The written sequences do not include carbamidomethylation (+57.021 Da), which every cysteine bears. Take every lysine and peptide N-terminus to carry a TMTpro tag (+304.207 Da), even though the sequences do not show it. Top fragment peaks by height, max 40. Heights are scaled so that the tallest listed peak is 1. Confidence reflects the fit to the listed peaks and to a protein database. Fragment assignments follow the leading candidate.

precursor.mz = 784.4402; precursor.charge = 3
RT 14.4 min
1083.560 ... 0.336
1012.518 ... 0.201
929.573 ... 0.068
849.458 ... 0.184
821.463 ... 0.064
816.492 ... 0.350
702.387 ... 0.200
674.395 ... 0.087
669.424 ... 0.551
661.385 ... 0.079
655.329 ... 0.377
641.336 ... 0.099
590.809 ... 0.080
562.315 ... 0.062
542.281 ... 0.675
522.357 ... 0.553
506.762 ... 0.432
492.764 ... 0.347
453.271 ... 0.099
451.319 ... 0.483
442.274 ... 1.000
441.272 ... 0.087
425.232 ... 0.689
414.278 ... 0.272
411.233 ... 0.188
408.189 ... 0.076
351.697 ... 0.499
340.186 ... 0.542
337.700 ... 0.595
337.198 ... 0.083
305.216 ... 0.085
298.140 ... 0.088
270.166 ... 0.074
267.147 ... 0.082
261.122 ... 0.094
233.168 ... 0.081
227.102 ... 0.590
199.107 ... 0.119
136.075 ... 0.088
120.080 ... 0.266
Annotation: Imm-F at 120.08 | Imm-Y at 136.08 | PE-CO internal at 199.11 | PE internal at 227.10 | PY internal at 261.12 | b_2++ at 270.17 | APE internal at 298.14 | cleaved tag at 305.22 | PEL internal at 340.19 | b_3++ at 351.70 | PYF internal at 408.19 | a_1 at 414.28 | b_4++ at 425.23 | b_1 at 442.27 | y_1 at 451.32 | PELL internal at 453.27 | b_5++ at 506.76 | y_2 at 522.36 | b_6++ at 542.28 | b_7++ at 590.81 | b_8++ at 655.33 | y_3 at 669.42 | a_3 at 674.40 | b_3 at 702.39 | y_4 at 816.49 | a_4 at 821.46 | b_4 at 849.46 | y_5 at 929.57 | b_5 at 1012.52 | b_6 at 1083.56
Call: HPYFYAPELLFFAK, 99%
Explained intensity: 84%
Bond coverage: 13 of 13
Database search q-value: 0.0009
Protein match: Albumin (ALB, P02768)
Protein positions: 170-183
Observed mass: 2350.299 Da

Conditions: The sample material stems from Homo sapiens. Experimental condition: run type: fraction series; material: spinal cord tissue; extract: high-pH reversed-phase peptide fraction; fraction: 43. The protease here was trypsin. Which instrument and fragmentation? Orbitrap Astral and HCD.